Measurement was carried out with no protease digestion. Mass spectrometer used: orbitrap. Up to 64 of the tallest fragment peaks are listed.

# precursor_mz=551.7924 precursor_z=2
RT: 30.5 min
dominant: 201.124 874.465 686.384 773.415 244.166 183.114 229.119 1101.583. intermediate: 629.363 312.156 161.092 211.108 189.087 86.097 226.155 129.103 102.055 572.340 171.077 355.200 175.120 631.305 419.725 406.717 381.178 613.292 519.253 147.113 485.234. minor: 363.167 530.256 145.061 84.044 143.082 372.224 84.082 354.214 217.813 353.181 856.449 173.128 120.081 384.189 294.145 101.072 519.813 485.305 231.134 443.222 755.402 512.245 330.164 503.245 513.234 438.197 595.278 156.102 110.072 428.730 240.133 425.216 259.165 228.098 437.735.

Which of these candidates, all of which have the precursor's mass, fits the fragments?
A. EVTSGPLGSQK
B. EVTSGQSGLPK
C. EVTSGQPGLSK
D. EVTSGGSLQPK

Answer D: EVTSGGSLQPK. Matched b and y ions: 8 for A, 9 for B, 8 for C and 12 for D.

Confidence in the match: 99%
Fragment matches: Imm-E-H2O at 84.04, Imm-K-NH3 at 84.08, Imm-L/I at 86.10, Imm-Q at 101.07, a1 at 102.06, y1-H2O at 129.10, internal SG at 145.06, y1 at 147.11, internal TS-CO at 161.09, internal TS-H2O at 171.08, internal TS at 189.09, a2 at 201.12, b2-H2O at 211.11, y2-H2O at 226.16, b2 at 229.12, y2 at 244.17, b3-H2O at 312.16, b3 at 330.16, y3-H2O at 354.21, y3-NH3 at 355.20, y3 at 372.22, y9-H2O++ at 428.73, y9++ at 437.74, y4 at 485.31, b6-H2O at 513.23, y5 at 572.34, y6 at 629.36, y7 at 686.38, y8-H2O at 755.40, y8 at 773.42, y9-H2O at 856.45, y9 at 874.47